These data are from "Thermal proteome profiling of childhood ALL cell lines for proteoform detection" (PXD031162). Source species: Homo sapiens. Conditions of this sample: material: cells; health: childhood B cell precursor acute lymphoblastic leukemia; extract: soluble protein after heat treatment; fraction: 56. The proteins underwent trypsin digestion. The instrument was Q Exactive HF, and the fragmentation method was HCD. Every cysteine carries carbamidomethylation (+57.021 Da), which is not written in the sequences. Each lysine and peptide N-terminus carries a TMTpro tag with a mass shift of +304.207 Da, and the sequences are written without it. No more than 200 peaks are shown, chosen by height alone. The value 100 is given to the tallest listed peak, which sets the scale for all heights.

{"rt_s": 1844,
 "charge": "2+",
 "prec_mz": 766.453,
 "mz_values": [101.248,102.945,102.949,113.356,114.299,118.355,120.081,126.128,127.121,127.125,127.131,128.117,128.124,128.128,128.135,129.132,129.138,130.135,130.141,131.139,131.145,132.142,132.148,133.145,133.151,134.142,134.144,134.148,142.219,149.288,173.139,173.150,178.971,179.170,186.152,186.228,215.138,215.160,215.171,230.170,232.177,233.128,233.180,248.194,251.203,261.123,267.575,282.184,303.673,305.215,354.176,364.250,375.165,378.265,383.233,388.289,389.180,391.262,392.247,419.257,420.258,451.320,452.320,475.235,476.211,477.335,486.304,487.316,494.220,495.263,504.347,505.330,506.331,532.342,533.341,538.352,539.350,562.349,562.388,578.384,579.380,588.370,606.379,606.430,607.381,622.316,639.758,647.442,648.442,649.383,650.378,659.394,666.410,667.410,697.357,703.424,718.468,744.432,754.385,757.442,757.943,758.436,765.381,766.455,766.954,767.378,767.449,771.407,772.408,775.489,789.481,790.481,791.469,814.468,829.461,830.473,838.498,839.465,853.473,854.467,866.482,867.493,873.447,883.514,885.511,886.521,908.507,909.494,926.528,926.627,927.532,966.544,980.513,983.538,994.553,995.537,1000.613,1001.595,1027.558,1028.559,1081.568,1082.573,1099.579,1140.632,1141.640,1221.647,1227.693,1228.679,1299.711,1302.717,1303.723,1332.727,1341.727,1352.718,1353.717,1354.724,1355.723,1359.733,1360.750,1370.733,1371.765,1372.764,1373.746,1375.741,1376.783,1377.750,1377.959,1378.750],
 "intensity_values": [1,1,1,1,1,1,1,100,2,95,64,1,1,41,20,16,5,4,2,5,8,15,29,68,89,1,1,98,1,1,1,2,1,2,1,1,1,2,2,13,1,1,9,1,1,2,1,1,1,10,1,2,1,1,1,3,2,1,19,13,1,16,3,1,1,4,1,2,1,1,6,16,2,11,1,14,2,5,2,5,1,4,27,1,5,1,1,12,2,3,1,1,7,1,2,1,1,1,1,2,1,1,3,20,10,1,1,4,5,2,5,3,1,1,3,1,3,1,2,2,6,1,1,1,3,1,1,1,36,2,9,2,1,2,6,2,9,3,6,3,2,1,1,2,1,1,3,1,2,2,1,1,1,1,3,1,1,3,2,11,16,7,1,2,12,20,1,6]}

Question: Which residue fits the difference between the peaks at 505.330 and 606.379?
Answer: Taking the difference yields 101.049, in agreement with threonine (T), residue mass 101.048.

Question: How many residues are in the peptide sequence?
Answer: Length: 8 residues.

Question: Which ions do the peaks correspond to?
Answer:
| m/z | ion |
|---|---|
| 451.320 | y_1 |
| 538.352 | y_2 |
| 666.410 | y_3 |
| 926.528 | y_5 |
| 392.247 | b_1 |
| 505.330 | b_2 |
| 606.379 | b_3 |
| 994.553 | b_6 |
| 649.383 | y_3-NH3 |
| 908.507 | y_5-H2O |
| 909.494 | y_5-NH3 |
| 487.316 | b_2-H2O |
| 588.370 | b_3-H2O |
| 364.250 | a_1 |
| 477.335 | a_2 |
| 578.384 | a_3 |
| 757.442 | precursor-H2O²⁺ |
| 766.455 | precursor²⁺ |
| 215.138 | internal LT |
| 233.128 | internal PY-CO |
| 261.123 | internal PY |
| 389.180 | internal PYQ |
| 476.211 | internal PYQS |
| 305.215 | whole tag |
| 126.128 | reporter |
| 127.121 | reporter |
| 127.125 | reporter |
| 127.131 | reporter |
| 128.124 | reporter |
| 128.128 | reporter |
| 128.135 | reporter |
| 129.132 | reporter |
| 129.138 | reporter |
| 130.135 | reporter |
| 130.141 | reporter |
| 131.139 | reporter |
| 131.145 | reporter |
| 132.142 | reporter |
| 132.148 | reporter |
| 133.145 | reporter |
| 133.151 | reporter |
| 134.142 | reporter |
| 134.144 | reporter |
| 134.148 | reporter |
| 452.320 | y_1 M+1 |
| 506.331 | b_2 M+1 |
| 607.381 | b_3 M+1 |
| 667.410 | y_3 M+1 |
| 757.943 | precursor-H2O²⁺ M+1 |
| 766.954 | precursor²⁺ M+1 |
| 767.449 | precursor²⁺ M+2 |
| 927.532 | y_5 M+1 |

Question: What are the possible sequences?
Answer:
1) SLTPYQSK 99%